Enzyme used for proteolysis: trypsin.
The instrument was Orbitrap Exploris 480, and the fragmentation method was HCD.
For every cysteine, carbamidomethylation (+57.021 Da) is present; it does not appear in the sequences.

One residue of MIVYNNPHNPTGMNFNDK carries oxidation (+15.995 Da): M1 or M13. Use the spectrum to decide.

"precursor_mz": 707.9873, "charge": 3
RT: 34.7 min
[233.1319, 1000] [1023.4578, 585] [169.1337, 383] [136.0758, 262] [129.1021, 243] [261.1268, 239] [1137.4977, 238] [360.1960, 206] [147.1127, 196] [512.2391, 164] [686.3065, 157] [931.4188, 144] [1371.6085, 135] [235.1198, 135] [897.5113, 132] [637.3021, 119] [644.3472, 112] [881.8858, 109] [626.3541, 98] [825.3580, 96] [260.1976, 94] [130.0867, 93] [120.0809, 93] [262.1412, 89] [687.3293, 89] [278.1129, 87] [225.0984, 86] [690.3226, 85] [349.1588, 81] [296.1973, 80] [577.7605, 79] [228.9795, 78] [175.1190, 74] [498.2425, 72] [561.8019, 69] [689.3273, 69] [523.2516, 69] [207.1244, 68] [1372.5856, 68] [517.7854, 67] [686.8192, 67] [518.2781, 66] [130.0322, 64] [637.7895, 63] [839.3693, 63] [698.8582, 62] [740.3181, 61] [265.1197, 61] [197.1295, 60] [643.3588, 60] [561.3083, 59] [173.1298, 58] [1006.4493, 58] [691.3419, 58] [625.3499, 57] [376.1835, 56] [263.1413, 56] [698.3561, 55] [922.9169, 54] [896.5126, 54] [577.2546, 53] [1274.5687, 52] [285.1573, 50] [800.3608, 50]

The site is M1, that is, M(ox)IVYNNPHNPTGMNFNDK. The observation of b2 at 261.1268, y9 at 1023.4578 and y10 at 1137.4977 is consistent with M1 and inconsistent with M13.

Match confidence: confident, 99%
Matched peaks: 147.11 [y1] | 262.14 [y2] | 376.18 [y3] | 825.36 [y7] | 1023.46 [y9] | 512.24 [y9++] | 1137.50 [y10] | 1274.57 [y11] | 637.79 [y11++] | 1371.61 [y12] | 686.31 [y12++] | 881.89 [y15++] | 931.42 [y16++] | 261.13 [b2] | 360.20 [b3] | 523.25 [b4] | 637.30 [b5] | 800.36 [b14++] | 129.10 [y1-H2O] | 130.09 [y1-NH3] | 1006.45 [y9-NH3] | 922.92 [y16-NH3++] | 197.13 [b2-CH4SO] | 296.20 [b3-CH4SO] | 233.13 [a2] | 207.12 [int(PH-CO)] | 235.12 [int(PH)] | 263.14 [int(VY)] | 278.11 [int(YN)] | 120.08 [imm F] | 136.08 [imm Y]